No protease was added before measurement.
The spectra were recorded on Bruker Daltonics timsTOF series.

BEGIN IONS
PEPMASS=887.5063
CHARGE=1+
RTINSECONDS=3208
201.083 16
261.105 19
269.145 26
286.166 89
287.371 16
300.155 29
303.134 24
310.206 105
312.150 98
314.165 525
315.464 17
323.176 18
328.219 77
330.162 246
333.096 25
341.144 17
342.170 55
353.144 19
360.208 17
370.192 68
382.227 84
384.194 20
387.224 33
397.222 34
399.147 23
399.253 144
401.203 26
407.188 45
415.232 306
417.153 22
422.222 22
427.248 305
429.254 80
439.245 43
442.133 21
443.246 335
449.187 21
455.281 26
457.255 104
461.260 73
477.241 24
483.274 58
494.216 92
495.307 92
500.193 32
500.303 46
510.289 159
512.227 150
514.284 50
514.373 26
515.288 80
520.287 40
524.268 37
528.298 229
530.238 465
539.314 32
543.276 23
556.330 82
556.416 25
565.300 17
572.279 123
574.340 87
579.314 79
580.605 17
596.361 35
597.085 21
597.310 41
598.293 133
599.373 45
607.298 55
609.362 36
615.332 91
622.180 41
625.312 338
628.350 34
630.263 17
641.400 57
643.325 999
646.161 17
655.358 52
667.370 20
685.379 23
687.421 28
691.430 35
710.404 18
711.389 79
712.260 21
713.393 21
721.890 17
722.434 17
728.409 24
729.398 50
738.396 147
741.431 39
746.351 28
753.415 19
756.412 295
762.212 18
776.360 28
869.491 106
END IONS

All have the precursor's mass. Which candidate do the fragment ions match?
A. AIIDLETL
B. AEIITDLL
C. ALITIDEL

The answer is AEIITDLL, option B.

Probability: 99%
Assigned peaks: 360.208 y3, 461.260 y4, 574.340 y5, 687.421 y6, 201.083 b2, 314.165 b3, 427.248 b4, 528.298 b5, 643.325 b6, 756.412 b7, 443.246 y4-H2O, 556.330 y5-H2O, 510.289 b5-H2O, 625.312 b6-H2O, 738.396 b7-H2O, 286.166 a3, 399.253 a4, 500.303 a5, 615.332 a6, 728.409 a7, 869.491 p-H2O, 310.206 internal IIT-H2O, 312.150 internal ITD-H2O, 328.219 internal IIT, 330.162 internal ITD, 457.255 internal EIIT